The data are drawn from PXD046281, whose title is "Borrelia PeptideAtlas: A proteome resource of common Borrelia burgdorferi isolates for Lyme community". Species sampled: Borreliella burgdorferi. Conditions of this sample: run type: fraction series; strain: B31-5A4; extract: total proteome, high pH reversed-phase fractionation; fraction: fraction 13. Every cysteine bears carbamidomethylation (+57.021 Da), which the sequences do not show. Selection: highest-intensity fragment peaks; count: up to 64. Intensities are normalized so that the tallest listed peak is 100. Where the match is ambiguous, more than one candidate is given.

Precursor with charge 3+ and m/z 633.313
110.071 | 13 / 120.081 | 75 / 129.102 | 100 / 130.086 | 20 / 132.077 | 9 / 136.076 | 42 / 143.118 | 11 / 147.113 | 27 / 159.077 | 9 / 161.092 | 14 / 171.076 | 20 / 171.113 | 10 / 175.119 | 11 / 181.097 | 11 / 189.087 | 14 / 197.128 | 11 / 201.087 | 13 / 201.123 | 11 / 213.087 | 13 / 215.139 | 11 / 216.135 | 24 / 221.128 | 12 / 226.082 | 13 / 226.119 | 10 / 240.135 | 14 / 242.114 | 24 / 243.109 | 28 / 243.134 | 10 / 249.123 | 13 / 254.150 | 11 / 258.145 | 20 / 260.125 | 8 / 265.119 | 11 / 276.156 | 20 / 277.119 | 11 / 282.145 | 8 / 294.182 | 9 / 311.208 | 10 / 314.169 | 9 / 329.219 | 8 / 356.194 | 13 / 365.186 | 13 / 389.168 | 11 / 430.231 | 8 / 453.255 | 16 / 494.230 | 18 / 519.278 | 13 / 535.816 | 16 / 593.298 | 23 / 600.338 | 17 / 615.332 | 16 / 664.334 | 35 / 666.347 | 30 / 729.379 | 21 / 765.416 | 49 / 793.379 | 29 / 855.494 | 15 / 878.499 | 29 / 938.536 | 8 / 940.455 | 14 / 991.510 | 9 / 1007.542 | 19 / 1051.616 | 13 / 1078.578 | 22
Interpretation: NQIGTLTETFEAVEM(+15.99)AK
Confidence in the match: 0.99
Not ruled out: n/a
Modifications: oxidation on M15; Molecular formula: C81H132N20O30S; Calculated mass: 1896.9139 Da; Backbone bonds with an ion: 9 of 16
Ion assignments: 120.081 immonium F, 129.102 y1-H2O, 130.086 y1-NH3, 147.113 y1, 201.123 y2-NH3, 226.082 b2-NH3, 243.109 b2, 356.194 b3, 365.186 y3, 430.231 y4-CH4SO, 494.230 y4, 593.298 y5, 600.338 y6-CH4SO, 664.334 y6, 729.379 y7-CH4SO, 793.379 y7, 940.455 y8